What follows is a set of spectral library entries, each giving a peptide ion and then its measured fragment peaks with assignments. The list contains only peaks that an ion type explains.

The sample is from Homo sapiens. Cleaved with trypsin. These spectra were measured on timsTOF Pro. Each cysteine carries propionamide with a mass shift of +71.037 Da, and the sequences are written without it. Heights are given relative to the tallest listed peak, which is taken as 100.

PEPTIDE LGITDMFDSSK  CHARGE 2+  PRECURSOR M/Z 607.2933
1100.488=43% (y10)
1082.482=4% (y10-H2O)
1043.470=14% (y9)
930.386=100% (y8)
912.379=5% (y8-H2O)
829.342=39% (y7)
811.323=7% (y7-H2O)
714.309=21% (y6)
583.273=35% (y5)
541.739=3% (y10-H2O 2+)
436.201=15% (y4)
418.201=5% (y4-H2O)
385.243=5% (b4)
348.123=7% (internal TDM)
284.198=4% (b3)
272.160=5% (internal GIT)
Match confidence: high, 99%

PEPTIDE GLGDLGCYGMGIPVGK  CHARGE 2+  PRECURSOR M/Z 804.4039
1265.635=4% (y12)
1208.537=14% (b12)
1190.532=7% (b12-H2O)
1152.555=26% (y11)
1095.531=8% (y10)
1039.442=5% (b10 iso1)
1038.447=4% (b10)
1020.427=3% (b10-H2O)
921.484=17% (y9)
907.397=3% (b9)
850.371=3% (b8)
758.423=33% (y8)
701.401=7% (y7)
687.315=6% (b7)
659.321=4% (a7)
570.362=22% (y6)
513.338=3% (y5)
513.267=5% (b6)
508.226=3% (internal LGCY)
460.190=3% (internal DLGC)
456.246=9% (b5)
438.229=5% (b5-H2O)
428.251=16% (a5)
400.257=100% (y4)
382.247=5% (y4-H2O)
343.162=17% (b4)
204.135=4% (y2)
Match confidence: high, 99%